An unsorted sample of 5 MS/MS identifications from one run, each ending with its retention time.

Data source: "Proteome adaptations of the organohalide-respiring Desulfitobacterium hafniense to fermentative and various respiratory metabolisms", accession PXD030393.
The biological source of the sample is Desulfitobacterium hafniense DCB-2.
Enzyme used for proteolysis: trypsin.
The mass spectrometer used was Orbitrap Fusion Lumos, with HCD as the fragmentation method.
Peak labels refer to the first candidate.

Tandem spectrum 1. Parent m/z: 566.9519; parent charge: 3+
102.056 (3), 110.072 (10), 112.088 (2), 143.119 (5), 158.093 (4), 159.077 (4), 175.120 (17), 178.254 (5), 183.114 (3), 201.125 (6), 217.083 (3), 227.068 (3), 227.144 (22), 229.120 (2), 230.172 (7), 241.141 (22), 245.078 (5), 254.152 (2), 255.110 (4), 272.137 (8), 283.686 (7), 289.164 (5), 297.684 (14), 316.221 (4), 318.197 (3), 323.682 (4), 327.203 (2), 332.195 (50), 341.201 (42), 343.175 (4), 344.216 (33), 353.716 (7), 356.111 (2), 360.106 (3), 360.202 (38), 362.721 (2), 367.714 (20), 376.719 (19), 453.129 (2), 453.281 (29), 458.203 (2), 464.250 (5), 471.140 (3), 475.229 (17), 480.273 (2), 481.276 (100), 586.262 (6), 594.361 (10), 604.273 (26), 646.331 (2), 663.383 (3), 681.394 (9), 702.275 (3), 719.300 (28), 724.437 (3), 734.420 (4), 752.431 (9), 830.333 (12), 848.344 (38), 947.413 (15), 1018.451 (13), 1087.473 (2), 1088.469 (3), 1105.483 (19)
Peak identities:
- 175.120: y1
- 289.164: y2
- 360.202: y3
- 475.229: y4
- 604.273: y5
- 719.300: y6
- 848.344: y7
- 947.413: y8
- 1018.451: y9
- 1105.483: y10
- 344.216: b1
- 481.276: b2
- 241.141: b2++
- 594.361: b3
- 297.684: b3++
- 681.394: b4
- 341.201: b4++
- 752.431: b5
- 376.719: b5++
- 158.093: y1-NH3
- 272.137: y2-NH3
- 343.175: y3-NH3
- 458.203: y4-NH3
- 586.262: y5-H2O
- 702.275: y6-NH3
- 830.333: y7-H2O
- 1087.473: y10-H2O
- 464.250: b2-NH3
- 663.383: b4-H2O
- 332.195: b4-H2O++
- 734.420: b5-H2O
- 367.714: b5-H2O++
- 316.221: a1
- 453.281: a2
- 724.437: a5
- 159.077: int SA
- 183.114: int LS-H2O
- 201.125: int LS
- 217.083: int ED-CO
- 227.068: int ED-H2O
- 229.120: int VE
- 245.078: int ED
- 360.106: int DQ[+0.9840]D
- 102.056: E immonium
- 110.072: H immonium
- 112.088: R-NH3 immonium
- 230.172: cleaved tag
Peptide matches:
* [+229.1629]-NHLSAVEDQ[+0.9840]DANR, confident
tR = 51.6 min

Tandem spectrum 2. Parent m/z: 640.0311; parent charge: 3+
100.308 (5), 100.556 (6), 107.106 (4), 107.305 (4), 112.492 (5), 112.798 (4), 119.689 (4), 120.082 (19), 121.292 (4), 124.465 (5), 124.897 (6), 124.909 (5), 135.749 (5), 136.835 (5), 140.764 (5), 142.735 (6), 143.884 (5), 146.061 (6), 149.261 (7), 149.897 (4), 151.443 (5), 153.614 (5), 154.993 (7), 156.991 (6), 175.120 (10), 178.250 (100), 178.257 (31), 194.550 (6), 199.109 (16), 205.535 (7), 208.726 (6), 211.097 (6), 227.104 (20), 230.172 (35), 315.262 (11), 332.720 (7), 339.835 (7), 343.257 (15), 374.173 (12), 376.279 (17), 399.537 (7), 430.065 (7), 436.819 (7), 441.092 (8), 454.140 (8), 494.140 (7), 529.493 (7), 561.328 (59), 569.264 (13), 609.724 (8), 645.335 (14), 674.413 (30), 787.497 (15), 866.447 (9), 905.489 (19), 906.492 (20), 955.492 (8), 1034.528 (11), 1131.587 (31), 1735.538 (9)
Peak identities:
- 175.120: y1
- 645.335: y5
- 905.489: y7
- 1034.528: y8
- 1131.587: y9
- 343.257: b1
- 561.328: b2
- 674.413: b3
- 787.497: b4
- 315.262: a1
- 374.173: int PEF
- 120.082: F immonium
- 230.172: cleaved tag
- 906.492: y7 M+1
Peptide matches:
* [+229.1629]-IW[+31.9898]ILPEFIEQVNR, fairly confident
tR = 123.1 min

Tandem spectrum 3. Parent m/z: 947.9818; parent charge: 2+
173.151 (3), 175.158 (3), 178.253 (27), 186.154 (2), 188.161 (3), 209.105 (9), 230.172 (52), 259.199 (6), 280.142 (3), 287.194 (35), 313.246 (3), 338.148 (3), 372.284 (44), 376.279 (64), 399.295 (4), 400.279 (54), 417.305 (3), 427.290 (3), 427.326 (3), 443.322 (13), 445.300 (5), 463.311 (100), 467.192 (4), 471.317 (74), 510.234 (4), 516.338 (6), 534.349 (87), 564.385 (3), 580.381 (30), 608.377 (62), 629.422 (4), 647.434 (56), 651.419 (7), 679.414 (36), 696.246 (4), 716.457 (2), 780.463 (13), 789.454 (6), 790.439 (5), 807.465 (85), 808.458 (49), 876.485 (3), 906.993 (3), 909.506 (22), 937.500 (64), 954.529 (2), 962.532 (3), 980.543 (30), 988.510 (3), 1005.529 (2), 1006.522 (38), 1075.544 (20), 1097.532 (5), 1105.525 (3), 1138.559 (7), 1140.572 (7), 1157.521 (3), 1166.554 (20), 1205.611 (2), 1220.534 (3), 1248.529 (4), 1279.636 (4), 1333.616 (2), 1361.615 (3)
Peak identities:
- 376.279: y1
- 463.311: y2
- 534.349: y3
- 647.434: y4
- 807.465: y5
- 287.194: b1
- 400.279: b2
- 471.317: b3
- 608.377: b4
- 679.414: b5
- 808.458: b6
- 937.500: b7
- 1248.529: b9
- 1361.615: b10
- 445.300: y2-H2O
- 516.338: y3-H2O
- 629.422: y4-H2O
- 789.454: y5-H2O
- 259.199: a1
- 372.284: a2
- 443.322: a3
- 580.381: a4
- 651.419: a5
- 780.463: a6
- 909.506: a7
- 1220.534: a9
- 1333.616: a10
- 209.105: int AH
- 280.142: int AHA
- 338.148: int HAE
- 467.192: int HAEE
- 230.172: cleaved tag
Peptide matches:
* [+229.1629]-GIAHAEEC[+47.9847]C[+57.0215]LASK[+229.1629], fairly confident
tR = 70.2 min

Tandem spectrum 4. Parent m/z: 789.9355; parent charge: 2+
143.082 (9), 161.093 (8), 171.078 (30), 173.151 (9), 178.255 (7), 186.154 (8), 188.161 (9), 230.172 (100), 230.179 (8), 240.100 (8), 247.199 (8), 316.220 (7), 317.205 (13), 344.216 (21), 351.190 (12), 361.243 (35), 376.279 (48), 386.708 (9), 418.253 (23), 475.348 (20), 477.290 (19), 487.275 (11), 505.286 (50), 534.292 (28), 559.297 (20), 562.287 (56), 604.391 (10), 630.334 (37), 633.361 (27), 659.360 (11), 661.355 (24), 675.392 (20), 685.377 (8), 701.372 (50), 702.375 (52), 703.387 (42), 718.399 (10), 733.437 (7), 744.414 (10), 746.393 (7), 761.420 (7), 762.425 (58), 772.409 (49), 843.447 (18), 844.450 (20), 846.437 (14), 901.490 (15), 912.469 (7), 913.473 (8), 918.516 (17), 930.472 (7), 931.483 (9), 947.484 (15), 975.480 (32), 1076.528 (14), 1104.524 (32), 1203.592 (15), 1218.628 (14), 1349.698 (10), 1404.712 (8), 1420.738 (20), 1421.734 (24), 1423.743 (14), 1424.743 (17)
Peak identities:
- 376.279: y1
- 475.348: y2
- 604.391: y3
- 733.437: y4
- 918.516: y6
- 344.216: b1
- 562.287: b2
- 661.355: b3
- 846.437: b5
- 975.480: b6
- 1104.524: b7
- 1203.592: b8
- 901.490: y6-NH3
- 1218.628: y8-NH3
- 316.220: a1
- 534.292: a2
- 633.361: a3
- 947.484: a6
- 1076.528: a7
- 230.172: cleaved tag
Peptide matches:
* [+229.1629]-NW[+31.9898]VQGEEVK[+229.1629], fairly confident
tR = 70.1 min

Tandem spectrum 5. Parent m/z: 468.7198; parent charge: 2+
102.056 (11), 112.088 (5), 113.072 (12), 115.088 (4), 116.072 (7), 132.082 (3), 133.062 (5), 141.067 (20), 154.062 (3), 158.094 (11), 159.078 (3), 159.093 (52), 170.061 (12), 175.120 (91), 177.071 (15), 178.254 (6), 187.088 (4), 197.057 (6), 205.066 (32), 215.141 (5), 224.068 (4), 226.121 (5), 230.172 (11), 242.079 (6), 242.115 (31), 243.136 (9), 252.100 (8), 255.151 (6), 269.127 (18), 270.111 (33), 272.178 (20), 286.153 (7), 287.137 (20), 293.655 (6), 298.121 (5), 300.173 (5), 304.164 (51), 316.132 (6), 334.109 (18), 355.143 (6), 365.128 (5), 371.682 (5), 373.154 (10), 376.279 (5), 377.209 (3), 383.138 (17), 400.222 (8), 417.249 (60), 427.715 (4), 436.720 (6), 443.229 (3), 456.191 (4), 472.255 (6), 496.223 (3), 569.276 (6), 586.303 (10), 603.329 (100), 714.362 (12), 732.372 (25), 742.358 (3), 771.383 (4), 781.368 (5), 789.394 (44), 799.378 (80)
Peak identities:
- 175.120: y1
- 304.164: y2
- 417.249: y3
- 603.329: y4
- 732.372: y5
- 789.394: y6
- 205.066: b2
- 334.109: b3
- 158.094: y1-NH3
- 286.153: y2-H2O
- 287.137: y2-NH3
- 400.222: y3-NH3
- 586.303: y4-NH3
- 293.655: y4-NH3++
- 714.362: y5-H2O
- 771.383: y6-H2O
- 141.067: b2-CH4SO
- 270.111: b3-CH4SO
- 456.191: b4-CH4SO
- 569.276: b5-CH4SO
- 177.071: a2
- 436.720: p-CH4SO++
- 215.141: int IE-CO
- 243.136: int IE
- 272.178: int WI-CO
- 298.121: int EW-H2O
- 300.173: int WI
- 316.132: int EW
- 355.143: int GEW-H2O
- 373.154: int GEW
- 102.056: E immonium
- 112.088: R-NH3 immonium
- 159.093: W immonium
Peptide matches:
* M[+15.9949]GEWIER, confident
tR = 56.2 min